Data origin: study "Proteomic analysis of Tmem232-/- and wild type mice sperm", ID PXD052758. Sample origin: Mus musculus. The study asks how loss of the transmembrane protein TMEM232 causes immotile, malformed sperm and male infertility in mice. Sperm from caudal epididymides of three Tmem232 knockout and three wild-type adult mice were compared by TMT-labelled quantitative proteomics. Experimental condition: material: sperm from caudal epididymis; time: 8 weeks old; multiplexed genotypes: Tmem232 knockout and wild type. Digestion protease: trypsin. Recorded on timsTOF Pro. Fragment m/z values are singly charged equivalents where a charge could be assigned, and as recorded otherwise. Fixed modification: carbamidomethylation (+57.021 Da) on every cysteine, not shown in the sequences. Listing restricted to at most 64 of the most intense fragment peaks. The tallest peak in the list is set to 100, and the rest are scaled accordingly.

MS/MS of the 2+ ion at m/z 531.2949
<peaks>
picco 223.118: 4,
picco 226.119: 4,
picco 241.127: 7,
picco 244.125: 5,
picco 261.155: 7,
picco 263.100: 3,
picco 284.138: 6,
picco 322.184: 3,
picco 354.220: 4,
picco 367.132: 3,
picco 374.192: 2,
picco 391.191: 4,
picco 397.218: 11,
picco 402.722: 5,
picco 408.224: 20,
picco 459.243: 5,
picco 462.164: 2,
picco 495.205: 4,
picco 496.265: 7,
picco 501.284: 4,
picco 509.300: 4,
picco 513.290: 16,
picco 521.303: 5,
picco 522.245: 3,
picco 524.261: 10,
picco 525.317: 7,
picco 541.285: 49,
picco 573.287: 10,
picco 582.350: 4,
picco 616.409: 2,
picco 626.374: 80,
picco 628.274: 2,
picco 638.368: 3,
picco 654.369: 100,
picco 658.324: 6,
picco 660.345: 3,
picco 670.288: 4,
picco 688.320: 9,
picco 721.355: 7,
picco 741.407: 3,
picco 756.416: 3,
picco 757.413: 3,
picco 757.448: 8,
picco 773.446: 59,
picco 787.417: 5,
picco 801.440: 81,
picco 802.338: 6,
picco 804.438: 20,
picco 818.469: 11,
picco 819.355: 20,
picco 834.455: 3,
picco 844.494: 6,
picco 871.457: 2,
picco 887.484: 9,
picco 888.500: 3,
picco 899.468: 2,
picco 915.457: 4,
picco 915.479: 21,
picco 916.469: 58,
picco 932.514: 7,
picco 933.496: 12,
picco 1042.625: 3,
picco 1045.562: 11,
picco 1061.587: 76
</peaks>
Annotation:
241.127 b2-17
244.125 y2-17
261.155 y2
391.191 y3-17
402.722 y6^2
408.224 y3
513.290 a4
521.303 y4
524.261 b4-17
541.285 b4
626.374 a5
654.369 b5
773.446 a6
787.417 y6-17
801.440 b6
804.438 y6
887.484 a7
915.479 b7
1061.587 precursor
Candidates:
#1 TRPWIFNK	very strong
Formula: C51H76N14O11; Monoisotopic mass: 1060.5818 Da; Mass error: -6.2 ppm; Explained intensity: 67%; Protein's organism: Mus musculus; Measured neutral mass: 1060.575 Da; Order taken from the database: T1-R2, P3-W4